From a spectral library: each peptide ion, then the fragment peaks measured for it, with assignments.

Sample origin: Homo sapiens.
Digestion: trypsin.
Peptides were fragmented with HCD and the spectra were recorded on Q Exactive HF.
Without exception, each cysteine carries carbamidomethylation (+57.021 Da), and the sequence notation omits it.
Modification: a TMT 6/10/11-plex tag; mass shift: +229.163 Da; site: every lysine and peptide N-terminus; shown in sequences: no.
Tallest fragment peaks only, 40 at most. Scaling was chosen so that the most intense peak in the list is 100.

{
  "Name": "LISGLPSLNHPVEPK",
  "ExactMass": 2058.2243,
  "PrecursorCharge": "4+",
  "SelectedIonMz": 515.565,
  "peaks": [[110.072, 99, "H immonium"], [120.081, 26], [136.076, 9], [157.097, 8], [159.092, 31], [162.103, 13], [169.134, 20, "internal PV-CO"], [197.129, 12, "internal PV"], [224.114, 8, "internal NH-CO"], [230.170, 65, "cleaved tag"], [230.177, 14], [235.083, 9], [248.181, 16], [248.187, 15], [252.109, 10, "internal NH"], [315.259, 19, "a1+"], [343.254, 45, "b1+"], [376.276, 48, "y1+"], [384.297, 10], [412.219, 8, "internal PSLN"], [424.230, 8], [456.338, 25, "b2+"], [463.308, 9], [473.329, 100, "y2+"], [497.381, 8], [521.283, 13], [525.360, 12, "b3-H2O+"], [543.371, 38, "b3+"], [549.278, 15, "internal PSLNH"], [572.398, 8, "a4+"], [582.382, 17, "b4-H2O+"], [584.361, 14, "y3-H2O+"], [600.392, 96, "b4+"], [601.330, 10], [602.371, 17, "y3+"], [685.481, 17, "a5+"], [701.439, 9, "y4+"], [713.476, 12, "b5+"], [748.398, 16], [798.493, 45, "y5+"]]
}
Est. probability: 0.99

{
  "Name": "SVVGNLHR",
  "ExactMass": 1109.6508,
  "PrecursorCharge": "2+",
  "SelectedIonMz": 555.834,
  "peaks": [[110.072, 100, "H immonium"], [116.071, 7], [158.092, 15, "y1-NH3+"], [175.119, 58, "y1+"], [185.127, 10], [208.523, 12], [208.529, 9], [230.170, 62, "cleaved tag"], [230.177, 19], [248.181, 23], [248.187, 7], [252.146, 9], [317.202, 15, "b1+"], [367.229, 8], [376.276, 14], [416.270, 13, "b2+"], [425.325, 14], [448.328, 15], [467.850, 18], [475.848, 20], [480.313, 8], [489.355, 11], [498.361, 18], [498.851, 82], [511.368, 61], [515.339, 12, "b3+"], [517.824, 9], [525.838, 8], [533.859, 9], [547.360, 81], [572.362, 10, "b4+"], [658.409, 12, "a5+"], [686.404, 43, "b5+"], [771.492, 9, "a6+"], [799.489, 16, "b6+"], [881.495, 7], [952.532, 13], [953.534, 14], [955.544, 11], [956.539, 21]]
}
Est. probability: 0.99

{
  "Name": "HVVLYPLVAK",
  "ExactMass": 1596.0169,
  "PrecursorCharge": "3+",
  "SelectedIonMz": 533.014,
  "peaks": [[110.072, 56, "H immonium"], [120.081, 49], [136.076, 73, "Y immonium"], [159.092, 28], [173.150, 11], [183.149, 59, "internal PL-CO"], [185.127, 46], [208.104, 17], [211.144, 36, "internal PL"], [230.170, 95, "cleaved tag"], [230.177, 32], [248.181, 32], [269.189, 16], [283.187, 16, "b3++"], [339.234, 11, "a1+"], [339.729, 10, "b4++"], [343.254, 10], [367.229, 70, "b1+"], [376.276, 80, "y1+"], [414.298, 11], [447.313, 80, "y2+"], [466.298, 93, "b2+"], [474.331, 13], [475.346, 16], [480.313, 10], [490.323, 16], [527.382, 26], [541.361, 12], [546.382, 66, "y3+"], [565.366, 100, "b3+"], [616.314, 37], [640.466, 20], [654.443, 20], [659.465, 20, "y4+"], [678.450, 55, "b4+"], [734.516, 16], [756.519, 21, "y5+"], [841.514, 15, "b5+"], [906.601, 32], [907.597, 46]]
}
Est. probability: 0.99

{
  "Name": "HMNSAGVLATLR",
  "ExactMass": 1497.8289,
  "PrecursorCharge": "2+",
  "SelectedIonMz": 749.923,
  "peaks": [[110.072, 16, "H immonium"], [158.092, 8, "y1-NH3+"], [173.150, 8], [175.119, 35, "y1+"], [175.156, 5], [176.160, 8], [186.153, 9], [187.144, 8], [188.160, 9], [230.170, 100, "cleaved tag"], [230.176, 8], [271.176, 7, "y2-NH3+"], [288.203, 6, "y2+"], [339.234, 20, "a1+"], [350.176, 6], [367.229, 35, "b1+"], [376.275, 14], [414.205, 31, "b6++"], [449.742, 8], [460.287, 6, "y4+"], [463.739, 10, "b7++"], [489.360, 7], [498.269, 12, "b2+"], [612.313, 8, "b3+"], [699.344, 9, "b4+"], [729.463, 7, "y7+"], [800.499, 7, "y8+"], [827.404, 31, "b6+"], [887.531, 10, "y9+"], [898.476, 9, "a7+"], [926.472, 24, "b7+"], [1001.574, 18, "y10+"], [1039.556, 8, "b8+"], [1132.614, 29, "y11+"], [1269.674, 15], [1324.689, 5], [1340.709, 14], [1341.711, 27], [1343.720, 13], [1344.718, 22]]
}
Est. probability: 0.99

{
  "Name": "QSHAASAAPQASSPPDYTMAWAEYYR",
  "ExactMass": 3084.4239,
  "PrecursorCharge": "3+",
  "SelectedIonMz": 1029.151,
  "peaks": [[115.087, 35], [175.119, 19, "y1+"], [208.871, 23], [213.087, 22, "internal PD"], [226.119, 100, "internal PQ"], [277.666, 32], [291.663, 35, "b3++"], [297.156, 43, "internal APQ"], [310.140, 21, "internal PPD"], [327.182, 45, "b4++"], [358.228, 17, "b1+"], [362.700, 61, "b5++"], [366.177, 16], [397.211, 77, "b6-H2O++"], [406.217, 43, "b6++"], [432.730, 59, "b7-H2O++"], [441.735, 38, "b7++"], [445.260, 26, "b2+"], [477.254, 39, "b8++"], [501.246, 26, "y3+"], [554.324, 17, "a3+"], [582.320, 56, "b3+"], [653.357, 60, "b4+"], [701.324, 20, "y5+"], [724.394, 43, "b5+"], [793.416, 31, "b6-H2O+"], [811.426, 43, "b6+"], [864.452, 34, "b7-H2O+"], [882.463, 79, "b7+"], [887.405, 30, "y6+"], [953.500, 94, "b8+"], [958.442, 24, "y7+"], [1089.482, 16, "y8+"], [1090.483, 18, "y8+ isotope"], [1190.529, 16, "y9+"], [1353.594, 19, "y10+"], [1354.598, 30, "y10+ isotope"], [1469.622, 15], [1566.677, 25], [1663.724, 28]]
}
Est. probability: 0.99